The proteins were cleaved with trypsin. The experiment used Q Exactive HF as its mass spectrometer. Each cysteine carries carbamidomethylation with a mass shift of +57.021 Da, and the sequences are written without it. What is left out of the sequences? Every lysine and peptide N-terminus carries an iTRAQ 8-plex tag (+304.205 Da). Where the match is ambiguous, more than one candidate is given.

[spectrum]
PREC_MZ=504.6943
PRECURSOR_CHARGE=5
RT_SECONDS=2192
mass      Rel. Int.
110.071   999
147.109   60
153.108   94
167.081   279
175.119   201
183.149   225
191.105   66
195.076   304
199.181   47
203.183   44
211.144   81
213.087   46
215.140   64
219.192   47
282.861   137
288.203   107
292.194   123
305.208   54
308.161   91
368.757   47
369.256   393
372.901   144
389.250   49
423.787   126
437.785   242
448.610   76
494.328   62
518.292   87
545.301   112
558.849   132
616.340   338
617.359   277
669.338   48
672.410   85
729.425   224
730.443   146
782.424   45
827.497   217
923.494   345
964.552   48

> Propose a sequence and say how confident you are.
KHLEINPDHPIVETLR
Conf.: high, 99%

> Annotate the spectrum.
Imm-H at 110.071; b1²⁺ at 369.256; y5 at 617.359; b2²⁺ at 437.785; int. PI-CO at 183.149; y7 at 827.497; y1 at 175.119; y6 at 730.443; b4³⁺ at 372.901; b4²⁺ at 558.849; b2³⁺ at 292.194; y2 at 288.203; y4 at 518.292; b6²⁺ at 672.410; int. PI at 211.144; b6³⁺ at 448.610; int. TL at 215.140; b3²⁺ at 494.328; y3 at 389.250; y8 at 964.552; int. PD at 213.087

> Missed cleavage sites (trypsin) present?
Missed sites: 1, after K1.

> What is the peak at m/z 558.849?
The peak at m/z 558.849 is the ion b4²⁺, which here means the first 4 residues (KHLE), charge 2+.